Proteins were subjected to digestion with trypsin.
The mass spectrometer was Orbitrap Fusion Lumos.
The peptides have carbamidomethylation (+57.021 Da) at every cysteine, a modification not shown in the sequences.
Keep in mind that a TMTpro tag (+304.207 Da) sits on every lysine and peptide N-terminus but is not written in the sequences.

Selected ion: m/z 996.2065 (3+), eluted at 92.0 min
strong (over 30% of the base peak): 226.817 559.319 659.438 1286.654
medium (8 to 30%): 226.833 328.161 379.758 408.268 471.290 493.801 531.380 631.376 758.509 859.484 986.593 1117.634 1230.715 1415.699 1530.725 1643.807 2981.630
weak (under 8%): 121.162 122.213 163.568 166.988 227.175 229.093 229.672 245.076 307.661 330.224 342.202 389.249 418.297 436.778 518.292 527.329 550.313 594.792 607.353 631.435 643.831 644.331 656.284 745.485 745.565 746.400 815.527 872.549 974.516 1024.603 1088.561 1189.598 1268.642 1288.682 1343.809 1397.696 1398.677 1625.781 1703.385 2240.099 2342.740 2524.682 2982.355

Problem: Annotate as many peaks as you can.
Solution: 389.249 is y_3 +TLR, 518.292 is y_4 +E, 631.376 is y_5 +I, 746.400 is y_6 +D, 859.484 is y_7 +L, 974.516 is y_8 +D, 1088.561 is y_9 +N, 1189.598 is y_10 +T, 1286.654 is y_11 +P, 643.831 is y_11^2, 1415.699 is y_12 +E, 1530.725 is y_13 +D, 1643.807 is y_14 +L, 418.297 is b_1 +L, 531.380 is b_2 +L, 659.438 is b_3 +Q, 758.509 is b_4 +V, 815.527 is b_5 +G, 872.549 is b_6 +G, 986.593 is b_7 +N, 1117.634 is b_8 +M, 1230.715 is b_9 +L, 1343.809 is b_10 +L, 1268.642 is y_11-H2O, 1397.696 is y_12-H2O, 1398.677 is y_12-NH3, 1625.781 is y_14-H2O, 227.175 is internal LL, 229.093 is internal GGN, 245.076 is internal DE, 328.161 is internal VGGN, 342.202 is internal LLD, 656.284 is internal PTNDLD, 644.331 is y_11^2 isotope

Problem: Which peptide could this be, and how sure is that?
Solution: LLQVGGNMLLLDEPTNDLDIETLR
Confidence in the match: 0.99

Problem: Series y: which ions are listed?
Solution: y3, y4, y5, y6, y7, y8, y9, y10, y11, y12, y13 and y14.

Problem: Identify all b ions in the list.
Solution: b1, b2, b3, b4, b5, b6, b7, b8, b9 and b10.

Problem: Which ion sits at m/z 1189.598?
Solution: That peak, m/z 1189.598, is y_10: the last 10 residues (TNDLDIETLR), charge 1+.